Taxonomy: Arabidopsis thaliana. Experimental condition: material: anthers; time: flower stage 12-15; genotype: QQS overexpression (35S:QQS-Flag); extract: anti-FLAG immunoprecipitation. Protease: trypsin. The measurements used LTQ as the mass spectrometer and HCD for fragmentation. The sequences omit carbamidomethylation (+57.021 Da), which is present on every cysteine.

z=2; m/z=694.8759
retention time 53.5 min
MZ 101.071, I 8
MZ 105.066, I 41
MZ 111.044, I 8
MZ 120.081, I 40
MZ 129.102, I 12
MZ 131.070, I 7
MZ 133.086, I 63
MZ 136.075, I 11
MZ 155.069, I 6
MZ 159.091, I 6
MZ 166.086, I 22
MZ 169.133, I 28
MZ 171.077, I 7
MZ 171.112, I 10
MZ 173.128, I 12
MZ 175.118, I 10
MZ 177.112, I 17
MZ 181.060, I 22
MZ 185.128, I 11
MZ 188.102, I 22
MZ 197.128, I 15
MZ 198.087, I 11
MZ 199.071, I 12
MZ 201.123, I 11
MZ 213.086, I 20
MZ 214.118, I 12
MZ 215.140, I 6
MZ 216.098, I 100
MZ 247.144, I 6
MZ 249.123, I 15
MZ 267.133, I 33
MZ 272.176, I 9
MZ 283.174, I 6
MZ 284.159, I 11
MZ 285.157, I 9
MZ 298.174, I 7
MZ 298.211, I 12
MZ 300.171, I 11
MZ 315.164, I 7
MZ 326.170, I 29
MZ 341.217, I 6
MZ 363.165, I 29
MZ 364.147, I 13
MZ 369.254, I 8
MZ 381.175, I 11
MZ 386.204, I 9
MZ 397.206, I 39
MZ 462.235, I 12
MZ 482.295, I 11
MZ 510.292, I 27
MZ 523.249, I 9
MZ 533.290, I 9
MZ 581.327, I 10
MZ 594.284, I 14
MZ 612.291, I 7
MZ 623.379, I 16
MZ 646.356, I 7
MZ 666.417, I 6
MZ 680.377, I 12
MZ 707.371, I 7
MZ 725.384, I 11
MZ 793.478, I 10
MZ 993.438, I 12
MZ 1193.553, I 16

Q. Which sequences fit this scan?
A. SQPDLAILAVNTF [firm]

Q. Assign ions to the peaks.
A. 166.086 [y1]; 267.133 [y2]; 381.175 [y3]; 216.098 [b2]; 612.291 [b6]; 725.384 [b7]; 249.123 [y2-H2O]; 363.165 [y3-H2O]; 364.147 [y3-NH3]; 462.235 [y4-H2O]; 646.356 [y6-H2O]; 198.087 [b2-H2O]; 199.071 [b2-NH3]; 523.249 [b5-H2O]; 594.284 [b6-H2O]; 707.371 [b7-H2O]; 188.102 [a2]; 285.157 [a3]; 298.211 [LAI internal]; 315.164 [VNT internal]; 326.170 [PDL internal]; 386.204 [AVNT internal]; 397.206 [PDLA internal]; 510.292 [PDLAI internal]; 623.379 [PDLAIL internal]; 101.071 [immonium Q]; 120.081 [immonium F]

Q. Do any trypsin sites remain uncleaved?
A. It has none.

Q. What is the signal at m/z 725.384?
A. m/z: 725.384 | Ion: b7 | Description: the first 7 residues (SQPDLAI), charge 1+

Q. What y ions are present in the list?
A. y1, y2 and y3.